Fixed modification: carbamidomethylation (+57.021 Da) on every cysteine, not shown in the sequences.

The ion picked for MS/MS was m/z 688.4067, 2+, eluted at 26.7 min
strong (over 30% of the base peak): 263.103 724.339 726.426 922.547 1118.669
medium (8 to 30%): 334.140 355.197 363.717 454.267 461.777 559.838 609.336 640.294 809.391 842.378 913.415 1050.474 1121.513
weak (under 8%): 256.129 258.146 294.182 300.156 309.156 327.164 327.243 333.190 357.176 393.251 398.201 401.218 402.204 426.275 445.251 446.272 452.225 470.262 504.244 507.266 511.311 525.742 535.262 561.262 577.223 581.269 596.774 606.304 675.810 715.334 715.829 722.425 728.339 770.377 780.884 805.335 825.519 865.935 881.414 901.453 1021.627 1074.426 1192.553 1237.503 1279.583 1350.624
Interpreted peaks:
- y_4, 445.251
- y_7, 726.426
- y_7++, 363.717
- y_9, 922.547
- y_9++, 461.777
- y_10++, 511.311
- y_11, 1118.669
- y_11++, 559.838
- b_3, 258.146
- b_4, 355.197
- b_5, 454.267
- int PVP, 294.182
- int VPVP, 393.251
Suggested sequence: TGVPVPVPALGVNR
Probability correct: 90%
Other contenders: -
Modified residues: none
Precursor error: +0.4 ppm
Matched intensity: 40%
Measured neutral mass: 1374.799 Da
Residues the ladder does not order: T1-V3, P6-V7, P8-L10, G11-R14
Apparently also in the isolation window: FDALGLPASAAHANFENYR (3+, m/z 688.67): b_2 263.103, b_3 334.140, y_3 452.225, b_5 504.244, y_4 581.269, y_5 728.339, y_6 842.378, y_7 913.415, y_8 1050.474, y_9 1121.513, y_10 1192.553, y_11 1279.583, y_12 1350.624

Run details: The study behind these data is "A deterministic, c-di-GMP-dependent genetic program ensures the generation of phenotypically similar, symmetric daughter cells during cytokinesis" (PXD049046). Origin (species): Myxococcus xanthus. Sample details: material: cells; treatment: biotin 100 µM and cephalexin 35 µg/ml; time: 4 h; medium: 1% CTT liquid medium; extract: streptavidin enrichment of biotinylated proteins, on-bead tryptic digest. Protease used: trypsin. Mass spectrometer Orbitrap Exploris 480, fragmentation HCD.